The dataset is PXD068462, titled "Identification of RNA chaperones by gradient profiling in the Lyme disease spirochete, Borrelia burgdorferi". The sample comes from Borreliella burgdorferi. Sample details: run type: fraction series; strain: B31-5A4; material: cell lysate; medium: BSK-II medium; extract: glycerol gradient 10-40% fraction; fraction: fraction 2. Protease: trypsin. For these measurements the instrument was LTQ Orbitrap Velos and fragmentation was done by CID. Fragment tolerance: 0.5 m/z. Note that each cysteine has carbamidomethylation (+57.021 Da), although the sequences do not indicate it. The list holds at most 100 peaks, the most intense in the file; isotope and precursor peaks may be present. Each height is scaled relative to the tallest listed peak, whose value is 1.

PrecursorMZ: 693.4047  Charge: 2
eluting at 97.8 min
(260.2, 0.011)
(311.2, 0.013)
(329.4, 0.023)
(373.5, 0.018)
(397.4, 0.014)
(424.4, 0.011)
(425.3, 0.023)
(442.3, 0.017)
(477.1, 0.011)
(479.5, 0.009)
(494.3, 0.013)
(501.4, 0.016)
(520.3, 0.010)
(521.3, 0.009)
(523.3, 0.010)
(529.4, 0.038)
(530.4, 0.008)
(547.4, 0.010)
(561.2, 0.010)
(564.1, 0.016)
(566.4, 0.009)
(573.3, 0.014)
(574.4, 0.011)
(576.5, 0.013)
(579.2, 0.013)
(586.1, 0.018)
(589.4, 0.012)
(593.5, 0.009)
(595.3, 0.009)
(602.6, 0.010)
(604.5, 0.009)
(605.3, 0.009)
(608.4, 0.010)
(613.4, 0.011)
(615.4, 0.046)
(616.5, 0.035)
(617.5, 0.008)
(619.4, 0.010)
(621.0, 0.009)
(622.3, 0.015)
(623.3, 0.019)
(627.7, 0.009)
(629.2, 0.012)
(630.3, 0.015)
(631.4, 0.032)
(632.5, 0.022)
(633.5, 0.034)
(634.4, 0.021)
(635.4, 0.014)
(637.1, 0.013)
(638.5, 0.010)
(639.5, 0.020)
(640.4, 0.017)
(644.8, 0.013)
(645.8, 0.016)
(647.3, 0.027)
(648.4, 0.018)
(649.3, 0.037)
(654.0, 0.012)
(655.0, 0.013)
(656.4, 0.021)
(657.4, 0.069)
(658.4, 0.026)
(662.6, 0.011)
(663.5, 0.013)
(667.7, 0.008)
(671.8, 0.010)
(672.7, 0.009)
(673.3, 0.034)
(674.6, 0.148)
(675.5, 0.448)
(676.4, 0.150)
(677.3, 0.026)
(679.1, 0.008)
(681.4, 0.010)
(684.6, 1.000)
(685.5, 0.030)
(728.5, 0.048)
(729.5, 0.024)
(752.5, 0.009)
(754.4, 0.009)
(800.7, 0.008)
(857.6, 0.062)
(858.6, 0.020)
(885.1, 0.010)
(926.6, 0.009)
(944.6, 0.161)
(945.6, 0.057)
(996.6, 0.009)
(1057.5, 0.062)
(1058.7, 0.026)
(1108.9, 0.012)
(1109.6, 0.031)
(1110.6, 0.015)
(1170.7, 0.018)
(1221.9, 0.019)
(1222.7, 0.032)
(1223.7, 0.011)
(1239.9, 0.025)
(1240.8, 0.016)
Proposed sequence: QSILSELNQLLK
Confidence in the match: 99%
Mods: none
Mass error: +1.6 ppm
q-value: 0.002
Protein's organism: Borreliella burgdorferi
Measured neutral mass: 1384.795 Da
Peak labels:
b4-NH3 425.3
y5 615.4
b6 658.4
precursor-H2O++ 684.6
y6 728.5
y6 iso1 729.5
y8 944.6
y8 iso1 945.6
y9 1057.5
y9 iso1 1058.7
b10-NH3 1109.6
b10-NH3 iso1 1110.6
b11-NH3 1222.7
b11-NH3 iso1 1223.7